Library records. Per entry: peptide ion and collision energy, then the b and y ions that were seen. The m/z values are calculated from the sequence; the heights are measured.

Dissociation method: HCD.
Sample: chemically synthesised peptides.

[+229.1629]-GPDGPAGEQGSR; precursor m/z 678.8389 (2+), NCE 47
Masse 175.119 Int. 31 = y1 | Masse 287.192 Int. 35 = b1 |
Masse 319.172 Int. 8 = y3 | Masse 447.231 Int. 29 = y4 |
Masse 499.271 Int. 74 = b3 | Masse 556.293 Int. 31 = b4 |
Masse 633.295 Int. 9 = y6 | Masse 724.383 Int. 11 = b6 |
Masse 781.404 Int. 13 = b7 | Masse 858.406 Int. 100 = y9 |
Masse 910.447 Int. 7 = b8 | Masse 1070.486 Int. 5 = y11 |
Masse 1182.559 Int. 5 = b11

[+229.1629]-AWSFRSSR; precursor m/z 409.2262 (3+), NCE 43
Masse 175.119 Int. 100 = y1 | Masse 262.151 Int. 16 = y2 |
Masse 301.207 Int. 70 = b1 | Masse 326.680 Int. 5 = y5++ |
Masse 349.183 Int. 49 = y3 | Masse 370.196 Int. 6 = y6++ |
Masse 439.248 Int. 3 = b5++ | Masse 463.236 Int. 11 = y7++ |
Masse 487.287 Int. 28 = b2 | Masse 526.280 Int. 3 = b7++ |
Masse 574.319 Int. 20 = b3 | Masse 721.387 Int. 2 = b4 |
Masse 739.385 Int. 2 = y6

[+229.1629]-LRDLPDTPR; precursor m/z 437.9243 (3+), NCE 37
Masse 175.119 Int. 35 = y1 | Masse 250.181 Int. 17 = b2++ |
Masse 272.172 Int. 17 = y2 | Masse 293.153 Int. 18 = y5++ |
Masse 307.695 Int. 98 = b3++ | Masse 343.254 Int. 9 = b1 |
Masse 364.237 Int. 14 = b4++ | Masse 373.219 Int. 64 = y3 |
Masse 412.763 Int. 7 = b5++ | Masse 470.277 Int. 100 = b6++ |
Masse 485.259 Int. 1 = y8++ | Masse 488.246 Int. 25 = y4 |
Masse 520.801 Int. 12 = b7++ | Masse 569.327 Int. 5 = b8++ |
Masse 585.299 Int. 47 = y5 | Masse 614.382 Int. 4 = b3 |
Masse 698.383 Int. 13 = y6 | Masse 727.466 Int. 1 = b4 |
Masse 813.410 Int. 4 = y7 | Masse 939.546 Int. 3 = b6

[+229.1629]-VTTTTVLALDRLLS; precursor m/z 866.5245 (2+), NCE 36
Masse 219.134 Int. 4 = y2 | Masse 329.239 Int. 100 = b1 |
Masse 430.286 Int. 36 = b2 | Masse 488.319 Int. 91 = y4 |
Masse 531.334 Int. 20 = b3 | Masse 603.346 Int. 7 = y5 |
Masse 632.382 Int. 16 = b4 | Masse 700.919 Int. 61 = b11++ |
Masse 716.430 Int. 11 = y6 | Masse 733.429 Int. 30 = b5 |
Masse 757.461 Int. 25 = b12++ | Masse 787.467 Int. 16 = y7 |
Masse 814.003 Int. 54 = b13++ | Masse 832.498 Int. 46 = b6 |
Masse 900.551 Int. 20 = y8 | Masse 945.582 Int. 29 = b7 |
Masse 999.620 Int. 11 = y9 | Masse 1016.619 Int. 29 = b8 |
Masse 1100.667 Int. 14 = y10 | Masse 1129.703 Int. 5 = b9 |
Masse 1201.715 Int. 15 = y11 | Masse 1244.730 Int. 16 = b10 |
Masse 1302.763 Int. 17 = y12 | Masse 1403.810 Int. 44 = y13

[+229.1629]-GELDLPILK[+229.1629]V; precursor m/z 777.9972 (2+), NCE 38
Masse 287.192 Int. 7 = b1 | Masse 416.234 Int. 26 = b2 |
Masse 475.344 Int. 24 = y2 | Masse 529.318 Int. 10 = b3 |
Masse 588.428 Int. 20 = y3 | Masse 644.345 Int. 100 = b4 |
Masse 701.512 Int. 3 = y4 | Masse 719.458 Int. 21 = b9++ |
Masse 757.429 Int. 36 = b5 | Masse 798.565 Int. 40 = y5 |
Masse 854.482 Int. 6 = b6 | Masse 911.649 Int. 19 = y6 |
Masse 967.566 Int. 10 = b7 | Masse 1026.676 Int. 5 = y7 |
Masse 1080.650 Int. 7 = b8 | Masse 1139.760 Int. 3 = y8

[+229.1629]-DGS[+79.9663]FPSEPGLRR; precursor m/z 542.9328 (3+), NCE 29
Masse 175.119 Int. 18 = y1 | Masse 299.693 Int. 100 = y5++ |
Masse 345.197 Int. 5 = b1 | Masse 364.214 Int. 3 = y6++ |
Masse 402.219 Int. 2 = b2 | Masse 407.730 Int. 2 = y7++ |
Masse 444.304 Int. 1 = y3 | Masse 456.257 Int. 21 = y8++ |
Masse 529.791 Int. 25 = y9++ | Masse 598.378 Int. 17 = y5 |
Masse 726.840 Int. 1 = b11++ | Masse 814.453 Int. 2 = y7 |
Masse 911.506 Int. 1 = y8 | Masse 1029.413 Int. 2 = b7

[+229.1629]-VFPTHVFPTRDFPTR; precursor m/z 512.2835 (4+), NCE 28
Masse 175.119 Int. 6 = y1 | Masse 187.113 Int. 1 = y3++ |
Masse 329.239 Int. 4 = b1 | Masse 373.219 Int. 5 = y3 |
Masse 406.237 Int. 54 = b5++ | Masse 455.771 Int. 24 = b6++ |
Masse 458.242 Int. 48 = y11+++ | Masse 471.273 Int. 3 = b10+++ |
Masse 476.307 Int. 29 = b2 | Masse 495.262 Int. 35 = y8++ |
Masse 509.615 Int. 7 = b11+++ | Masse 520.288 Int. 13 = y4 |
Masse 524.276 Int. 3 = y13+++ | Masse 529.305 Int. 8 = b7++ |
Masse 558.638 Int. 3 = b12+++ | Masse 568.796 Int. 92 = y9++ |
Masse 573.298 Int. 3 = y14+++ | Masse 618.330 Int. 100 = y10++ |
Masse 624.672 Int. 4 = b14+++ | Masse 635.315 Int. 2 = y5 |
Masse 674.407 Int. 37 = b4 | Masse 686.860 Int. 30 = y11++ |
Masse 737.383 Int. 8 = y12++ | Masse 785.910 Int. 1 = y13++ |
Masse 811.466 Int. 2 = b5

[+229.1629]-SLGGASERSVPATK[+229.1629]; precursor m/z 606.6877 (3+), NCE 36
Masse 317.202 Int. 22 = b1 | Masse 323.210 Int. 29 = y4++ |
Masse 372.744 Int. 1 = y5++ | Masse 376.276 Int. 18 = y1 |
Masse 430.286 Int. 11 = b2 | Masse 477.323 Int. 19 = y2 |
Masse 487.308 Int. 6 = b3 | Masse 537.791 Int. 17 = b9++ |
Masse 544.329 Int. 7 = b4 | Masse 548.361 Int. 13 = y3 |
Masse 558.832 Int. 3 = y8++ | Masse 587.325 Int. 15 = b10++ |
Masse 602.348 Int. 3 = y9++ | Masse 615.366 Int. 15 = b5 |
Masse 635.851 Int. 2 = b11++ | Masse 637.867 Int. 2 = y10++ |
Masse 645.413 Int. 100 = y4 | Masse 666.378 Int. 5 = y11++ |
Masse 671.370 Int. 5 = b12++ | Masse 694.888 Int. 24 = y12++ |
Masse 702.398 Int. 12 = b6 | Masse 721.894 Int. 5 = b13++ |
Masse 744.482 Int. 10 = y5 | Masse 751.430 Int. 19 = y13++ |
Masse 1173.642 Int. 3 = b10

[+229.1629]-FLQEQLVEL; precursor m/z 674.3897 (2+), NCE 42
Masse 132.102 Int. 17 = y1 | Masse 261.145 Int. 2 = y2 |
Masse 377.239 Int. 40 = b1 | Masse 490.323 Int. 76 = b2 |
Masse 601.356 Int. 1 = y5 | Masse 618.381 Int. 86 = b3 |
Masse 730.398 Int. 3 = y6 | Masse 747.424 Int. 76 = b4 |
Masse 858.457 Int. 2 = y7 | Masse 875.482 Int. 100 = b5 |
Masse 971.541 Int. 2 = y8 | Masse 988.567 Int. 15 = b6 |
Masse 1087.635 Int. 1 = b7

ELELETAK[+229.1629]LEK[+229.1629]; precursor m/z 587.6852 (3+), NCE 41
Masse 243.134 Int. 44 = b2 | Masse 372.177 Int. 14 = b3 |
Masse 376.276 Int. 100 = y1 | Masse 488.334 Int. 36 = y4++ |
Masse 505.318 Int. 39 = y2 | Masse 523.852 Int. 36 = y5++ |
Masse 574.376 Int. 73 = y6++ | Masse 618.402 Int. 39 = y3 |
Masse 638.897 Int. 54 = y7++ | Masse 695.440 Int. 42 = y8++ |
Masse 759.961 Int. 17 = y9++

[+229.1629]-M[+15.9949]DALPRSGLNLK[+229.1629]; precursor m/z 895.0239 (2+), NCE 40
Masse 376.276 Int. 55 = y1 | Masse 377.206 Int. 2 = b1 |
Masse 489.360 Int. 22 = y2 | Masse 492.233 Int. 6 = b2 |
Masse 557.351 Int. 33 = y8++ | Masse 563.270 Int. 5 = b3 |
Masse 603.403 Int. 21 = y3 | Masse 613.893 Int. 9 = y9++ |
Masse 649.411 Int. 100 = y10++ | Masse 676.354 Int. 5 = b4 |
Masse 706.925 Int. 14 = y11++ | Masse 716.487 Int. 6 = y4 |
Masse 773.508 Int. 24 = y5 | Masse 860.540 Int. 32 = y6 |
Masse 1113.694 Int. 22 = y8 | Masse 1226.778 Int. 5 = y9 |
Masse 1297.815 Int. 37 = y10 | Masse 1412.842 Int. 11 = y11

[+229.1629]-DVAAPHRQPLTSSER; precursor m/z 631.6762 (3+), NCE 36
Masse 175.119 Int. 100 = y1 | Masse 345.197 Int. 37 = b1 |
Masse 391.194 Int. 5 = y3 | Masse 410.729 Int. 11 = b6++ |
Masse 444.266 Int. 26 = b2 | Masse 478.226 Int. 5 = y4 |
Masse 488.780 Int. 68 = b7++ | Masse 515.303 Int. 37 = b3 |
Masse 537.289 Int. 16 = y9++ | Masse 552.809 Int. 21 = b8++ |
Masse 579.273 Int. 11 = y5 | Masse 586.340 Int. 89 = b4 |
Masse 654.344 Int. 21 = y11++ | Masse 657.878 Int. 16 = b10++ |
Masse 683.393 Int. 5 = b5 | Masse 689.863 Int. 11 = y12++ |
Masse 692.357 Int. 5 = y6 | Masse 708.401 Int. 11 = b11++ |
Masse 725.381 Int. 21 = y13++ | Masse 751.917 Int. 11 = b12++ |
Masse 774.916 Int. 84 = y14++ | Masse 789.410 Int. 95 = y7 |
Masse 795.433 Int. 16 = b13++ | Masse 820.451 Int. 16 = b6 |
Masse 859.955 Int. 68 = b14++ | Masse 917.469 Int. 47 = y8

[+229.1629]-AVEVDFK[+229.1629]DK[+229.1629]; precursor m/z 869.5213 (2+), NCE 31
Masse 301.207 Int. 30 = b1 | Masse 376.276 Int. 100 = y1 |
Masse 400.276 Int. 28 = b2 | Masse 491.303 Int. 11 = y2 |
Masse 498.318 Int. 58 = y4++ | Masse 529.318 Int. 36 = b3 |
Masse 605.366 Int. 13 = y6++ | Masse 628.387 Int. 15 = b4 |
Masse 681.887 Int. 64 = b8++ | Masse 719.421 Int. 11 = y8++ |
Masse 743.414 Int. 70 = b5 | Masse 995.629 Int. 58 = y4 |
Masse 1110.656 Int. 25 = y5 | Masse 1209.724 Int. 16 = y6 |
Masse 1338.767 Int. 15 = y7 | Masse 1362.767 Int. 67 = b8 |
Masse 1437.835 Int. 15 = y8

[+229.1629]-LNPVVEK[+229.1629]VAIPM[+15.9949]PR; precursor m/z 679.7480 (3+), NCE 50
Masse 175.119 Int. 26 = y1 | Masse 272.172 Int. 31 = y2 |
Masse 343.254 Int. 67 = b1 | Masse 457.297 Int. 100 = b2 |
Masse 554.350 Int. 18 = b3 | Masse 619.897 Int. 21 = b7++ |
Masse 653.418 Int. 28 = b4 | Masse 669.431 Int. 12 = b8++ |
Masse 704.950 Int. 8 = b9++ | Masse 752.487 Int. 16 = b5 |
Masse 881.529 Int. 20 = b6